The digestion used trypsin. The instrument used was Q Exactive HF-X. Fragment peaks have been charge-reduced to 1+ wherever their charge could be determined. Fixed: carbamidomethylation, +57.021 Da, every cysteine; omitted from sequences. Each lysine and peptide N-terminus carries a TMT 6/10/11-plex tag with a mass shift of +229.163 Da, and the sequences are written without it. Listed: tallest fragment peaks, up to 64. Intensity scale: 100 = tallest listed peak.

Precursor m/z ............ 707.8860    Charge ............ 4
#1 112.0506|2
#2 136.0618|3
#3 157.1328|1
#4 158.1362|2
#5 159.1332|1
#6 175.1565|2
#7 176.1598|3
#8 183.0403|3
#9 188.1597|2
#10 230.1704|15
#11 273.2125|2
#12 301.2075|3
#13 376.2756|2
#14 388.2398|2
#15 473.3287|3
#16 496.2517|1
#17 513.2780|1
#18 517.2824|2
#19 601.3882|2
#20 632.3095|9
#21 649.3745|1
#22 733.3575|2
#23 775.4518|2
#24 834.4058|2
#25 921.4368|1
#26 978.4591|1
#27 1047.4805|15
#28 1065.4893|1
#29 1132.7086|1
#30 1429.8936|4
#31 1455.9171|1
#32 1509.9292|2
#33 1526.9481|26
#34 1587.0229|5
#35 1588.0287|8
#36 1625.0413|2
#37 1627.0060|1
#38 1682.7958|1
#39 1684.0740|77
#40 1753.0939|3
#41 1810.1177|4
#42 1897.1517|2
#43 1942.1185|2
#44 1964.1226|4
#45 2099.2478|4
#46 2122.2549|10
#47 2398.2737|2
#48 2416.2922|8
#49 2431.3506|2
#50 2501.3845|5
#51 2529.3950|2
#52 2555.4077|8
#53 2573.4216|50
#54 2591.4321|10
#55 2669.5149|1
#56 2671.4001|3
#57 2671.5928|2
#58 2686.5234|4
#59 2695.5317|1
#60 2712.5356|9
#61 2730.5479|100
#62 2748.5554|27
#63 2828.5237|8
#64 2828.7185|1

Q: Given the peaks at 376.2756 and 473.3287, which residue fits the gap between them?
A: Spacing 97.0531 -> proline (P), residue mass 97.0528.

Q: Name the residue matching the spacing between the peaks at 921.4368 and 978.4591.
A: Subtraction gives 57.0223, which matches the residue mass of glycine (G) (57.0215).

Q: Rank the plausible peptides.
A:
1. ASEDTTSGS(ph)PPKKSSAGPK [0.99]

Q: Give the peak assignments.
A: 1684.0740 [y10], 230.1704 [intact tag], 1047.4805 [b9-H3PO4], 632.3095 [b4], 1588.0287 [y9 isotope], 2828.5237 [p], 1587.0229 [y9], 1810.1177 [y12-H3PO4], 2099.2478 [y15-H3PO4], 301.2075 [b1], 473.3287 [y2], 1753.0939 [y11-H3PO4], 775.4518 [y6], 273.2125 [a1], 733.3575 [b5], 834.4058 [b6], 1897.1517 [y13-H3PO4], 517.2824 [b3], 601.3882 [y4], 388.2398 [b2], 376.2756 [y1], 978.4591 [b8], 921.4368 [b7], 1132.7086 [y7]

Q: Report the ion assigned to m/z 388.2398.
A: m/z: 388.2398 | Ion: b2 | Description: the first 2 residues (AS), charge 1+

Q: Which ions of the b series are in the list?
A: b1, b2, b3, b4, b5, b6, b7 and b8.